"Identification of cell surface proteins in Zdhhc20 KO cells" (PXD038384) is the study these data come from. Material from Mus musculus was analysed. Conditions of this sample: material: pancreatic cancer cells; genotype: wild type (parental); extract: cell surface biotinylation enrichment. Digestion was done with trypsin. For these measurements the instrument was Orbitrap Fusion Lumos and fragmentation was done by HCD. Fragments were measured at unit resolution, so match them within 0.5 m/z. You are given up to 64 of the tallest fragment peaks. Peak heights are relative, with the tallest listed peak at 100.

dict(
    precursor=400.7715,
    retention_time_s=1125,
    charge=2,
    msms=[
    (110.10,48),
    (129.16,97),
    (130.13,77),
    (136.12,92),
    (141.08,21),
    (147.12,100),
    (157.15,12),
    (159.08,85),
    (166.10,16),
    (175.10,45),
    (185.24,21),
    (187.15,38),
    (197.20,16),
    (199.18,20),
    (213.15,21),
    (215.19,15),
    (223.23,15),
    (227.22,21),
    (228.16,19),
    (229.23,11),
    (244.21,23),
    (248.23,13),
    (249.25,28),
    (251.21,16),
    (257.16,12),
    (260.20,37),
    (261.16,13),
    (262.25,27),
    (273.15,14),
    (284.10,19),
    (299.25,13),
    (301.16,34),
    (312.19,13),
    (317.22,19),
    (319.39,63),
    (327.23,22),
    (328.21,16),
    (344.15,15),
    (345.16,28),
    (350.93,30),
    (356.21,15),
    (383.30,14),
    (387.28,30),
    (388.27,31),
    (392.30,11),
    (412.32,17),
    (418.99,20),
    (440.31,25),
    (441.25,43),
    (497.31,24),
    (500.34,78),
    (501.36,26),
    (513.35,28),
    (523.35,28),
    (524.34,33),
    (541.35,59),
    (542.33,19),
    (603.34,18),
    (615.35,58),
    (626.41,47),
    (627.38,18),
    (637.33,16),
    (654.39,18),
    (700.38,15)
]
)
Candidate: KVQGKLK
Confidence: fair, 70%
Alternative assignments: RGILTLK (speculative, 10%)
Observed mass: 799.528 Da
Peak identities, assuming the first: 147.12 [y_1], 260.20 [y_2], 388.27 [y_3], 223.23 [y_4 2+], 356.21 [b_3], 541.35 [b_5], 654.39 [b_6], 129.16 [y_1-H2O], 523.35 [b_5-H2O], 637.33 [b_6-NH3], 542.33 [b_5 M+1]